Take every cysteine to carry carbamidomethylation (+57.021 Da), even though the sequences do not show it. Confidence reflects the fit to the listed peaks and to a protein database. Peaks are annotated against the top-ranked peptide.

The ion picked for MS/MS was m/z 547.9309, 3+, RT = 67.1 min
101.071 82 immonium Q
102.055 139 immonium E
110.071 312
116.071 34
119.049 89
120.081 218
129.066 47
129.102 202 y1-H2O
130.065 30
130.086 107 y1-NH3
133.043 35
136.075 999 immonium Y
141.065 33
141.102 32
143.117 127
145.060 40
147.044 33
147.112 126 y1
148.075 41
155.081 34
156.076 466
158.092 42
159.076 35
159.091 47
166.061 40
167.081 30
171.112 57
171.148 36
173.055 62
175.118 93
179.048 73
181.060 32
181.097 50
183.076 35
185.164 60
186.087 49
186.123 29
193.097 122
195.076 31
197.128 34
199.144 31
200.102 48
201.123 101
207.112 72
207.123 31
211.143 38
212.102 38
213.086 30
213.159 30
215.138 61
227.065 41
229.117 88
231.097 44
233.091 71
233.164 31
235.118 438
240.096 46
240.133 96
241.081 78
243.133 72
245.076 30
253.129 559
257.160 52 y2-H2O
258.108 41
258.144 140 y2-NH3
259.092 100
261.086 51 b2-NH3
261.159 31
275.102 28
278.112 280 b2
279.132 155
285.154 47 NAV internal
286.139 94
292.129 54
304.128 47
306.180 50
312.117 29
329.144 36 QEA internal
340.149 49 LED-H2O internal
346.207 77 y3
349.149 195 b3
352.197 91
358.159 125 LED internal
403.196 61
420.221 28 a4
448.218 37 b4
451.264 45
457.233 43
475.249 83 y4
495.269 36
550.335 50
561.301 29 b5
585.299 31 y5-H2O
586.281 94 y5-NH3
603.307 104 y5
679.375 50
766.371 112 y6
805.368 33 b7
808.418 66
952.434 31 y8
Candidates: {"YNAVLEDAYQEAQK": "99%"}
Modified residues: none
Precursor mass error: +1.6 ppm
Bond coverage: 11 of 13
Protein match: 2-oxoglutarate dehydrogenase, mitochondrial (bma-ogdh-1, A0A0H5S5J7)
Protein positions: 565-578
Order taken from the database: Y1-N2, A12-Q13

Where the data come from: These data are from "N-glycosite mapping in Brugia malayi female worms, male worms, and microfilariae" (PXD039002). organism=Brugia malayi. Worm lysis in SDS/DTT, FASP trypsin digestion, optional Fbs1-GYR N-glycopeptide enrichment, PNGase F deglycosylation in 18O water; nanoLC C18 (Aurora 25 cm) 180 min gradient, Q Exactive, top-10 stepped-energy HCD, technical triplicates. Sample details: material: microfilariae; time: microfilariae; treatment: PNGase F deglycosylation in 18O water; extract: total tryptic peptides (no enrichment). Proteolysis was carried out with trypsin. Fragmentation: HCD; instrument: Q Exactive.